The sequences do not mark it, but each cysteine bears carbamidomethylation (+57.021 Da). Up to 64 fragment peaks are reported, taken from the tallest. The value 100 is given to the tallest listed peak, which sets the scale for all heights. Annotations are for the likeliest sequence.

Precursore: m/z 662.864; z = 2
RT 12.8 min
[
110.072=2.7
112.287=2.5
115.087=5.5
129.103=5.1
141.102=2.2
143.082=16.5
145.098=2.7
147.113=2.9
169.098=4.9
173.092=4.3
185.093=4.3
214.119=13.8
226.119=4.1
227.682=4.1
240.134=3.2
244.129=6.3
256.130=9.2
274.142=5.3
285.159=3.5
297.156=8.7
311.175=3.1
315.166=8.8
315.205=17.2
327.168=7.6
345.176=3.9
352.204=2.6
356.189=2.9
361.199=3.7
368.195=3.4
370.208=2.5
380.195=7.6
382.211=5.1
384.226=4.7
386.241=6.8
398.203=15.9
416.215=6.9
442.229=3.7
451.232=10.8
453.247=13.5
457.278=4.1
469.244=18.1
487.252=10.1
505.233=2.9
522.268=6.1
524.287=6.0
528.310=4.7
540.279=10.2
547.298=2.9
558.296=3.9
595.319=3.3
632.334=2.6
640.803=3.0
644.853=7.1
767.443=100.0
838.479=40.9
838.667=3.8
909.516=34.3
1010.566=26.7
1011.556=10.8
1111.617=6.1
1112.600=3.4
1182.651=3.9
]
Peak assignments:
a2	115.087
y1-H2O	129.103
int. AP-CO	141.102
b2	143.082
int. AT-CO	145.098
y1	147.113
int. AP	169.098
int. AT	173.092
b3	214.119
int. AAT-H2O	226.119
int. AAP	240.134
int. AAT	244.129
int. ATT-H2O	256.130
int. ATT	274.142
int. AAAA	285.159
b4-H2O	297.156
int. AAPA	311.175
b4	315.166
y3	315.205
int. AATT	345.176
int. PAAAA	382.211
y9^2	384.226
y4	386.241
b5-H2O	398.203
b5	416.215
int. PAAAAA	453.247
y5	457.278
b6-H2O	469.244
b6	487.252
y6	528.310
b7-H2O	540.279
b7	558.296
y9	767.443
y10	838.479
y11	909.516
y12	1010.566
y13	1111.617
y14	1182.651
Top hit: AAATTAAPAAAAAPAK
Match confidence: 99%
Formula: C57H97N17O19 | Theoretical neutral mass: 1323.7147 Da | Backbone bonds with an ion: 11 of 15 | From protein: Large ribosomal subunit protein uL10 (RPLP0, P05388) | Organism: Homo sapiens | Precursor neutral mass: 1323.713 Da | Order taken from the database: P8-A10, P14-A15

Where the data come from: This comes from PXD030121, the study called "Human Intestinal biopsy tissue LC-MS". The sample was sourced from Homo sapiens. Experimental condition: material: colon biopsy tissue; clinical group: severe ulcerative colitis; treatment: none (no infliximab history). Digest: trypsin. Which instrument and fragmentation? Orbitrap Exploris 480 and HCD.